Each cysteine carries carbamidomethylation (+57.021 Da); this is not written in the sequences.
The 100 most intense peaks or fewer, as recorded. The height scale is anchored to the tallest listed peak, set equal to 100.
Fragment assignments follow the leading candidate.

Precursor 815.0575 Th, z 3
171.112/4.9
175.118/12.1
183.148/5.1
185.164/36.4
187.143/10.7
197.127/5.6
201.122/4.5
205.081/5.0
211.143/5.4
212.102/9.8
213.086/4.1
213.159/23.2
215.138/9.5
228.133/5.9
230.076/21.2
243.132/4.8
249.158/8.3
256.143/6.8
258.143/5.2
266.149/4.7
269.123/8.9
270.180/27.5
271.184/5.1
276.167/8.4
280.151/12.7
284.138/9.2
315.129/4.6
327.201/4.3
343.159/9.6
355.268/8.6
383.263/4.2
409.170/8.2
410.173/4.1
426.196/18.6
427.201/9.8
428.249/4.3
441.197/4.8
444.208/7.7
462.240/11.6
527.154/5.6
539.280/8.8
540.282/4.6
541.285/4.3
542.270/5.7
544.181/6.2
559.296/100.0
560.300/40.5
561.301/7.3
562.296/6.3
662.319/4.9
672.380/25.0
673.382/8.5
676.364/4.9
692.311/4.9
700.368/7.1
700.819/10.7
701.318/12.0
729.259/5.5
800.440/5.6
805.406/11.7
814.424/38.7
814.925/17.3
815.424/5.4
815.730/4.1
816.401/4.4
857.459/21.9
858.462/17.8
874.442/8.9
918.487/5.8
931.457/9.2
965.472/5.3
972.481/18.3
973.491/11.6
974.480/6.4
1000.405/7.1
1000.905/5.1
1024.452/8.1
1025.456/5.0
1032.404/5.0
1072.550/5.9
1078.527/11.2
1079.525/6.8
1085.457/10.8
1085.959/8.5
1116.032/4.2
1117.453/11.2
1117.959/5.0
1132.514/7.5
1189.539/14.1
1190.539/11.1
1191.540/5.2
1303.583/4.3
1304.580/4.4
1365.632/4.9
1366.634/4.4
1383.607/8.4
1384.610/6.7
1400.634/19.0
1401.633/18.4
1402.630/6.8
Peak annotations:
y3 +WEK	462.240
y5 +TL	676.364
y6 +E	805.406
y7 +I	918.487
b4	562.296
b7 +PSQ	874.442
b9 +FG	1078.527
b12 +GTE	1365.632
y2-H2O	258.143
y9-H2O	1189.539
a2	249.158
b9 M+1	1079.525
y9-H2O M+1	1190.539
y9-H2O M+2	1191.540
b12 M+1	1366.634
Peptide candidates:
1) YLERPSQFGGTECIETLWEK: 85%
2) YLERPSQGFGTECIETLWEK: 5%
The peaks leave doubt about the order of one residue pair.
Modified residues: only the fixed ones
Molecular formula: C109H163N27O35S
Intensity explained: 12%
Bond coverage: 8 of 19
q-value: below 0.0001
Protein: Complement C8 alpha chain (C8A, A0A671W938)
Species: Sparus aurata
Measured neutral mass: 2442.151 Da

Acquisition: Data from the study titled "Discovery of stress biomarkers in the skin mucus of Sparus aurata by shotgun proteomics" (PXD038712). Origin (species): Sparus aurata. Digestion protease: trypsin. Acquisition instrument: Q Exactive.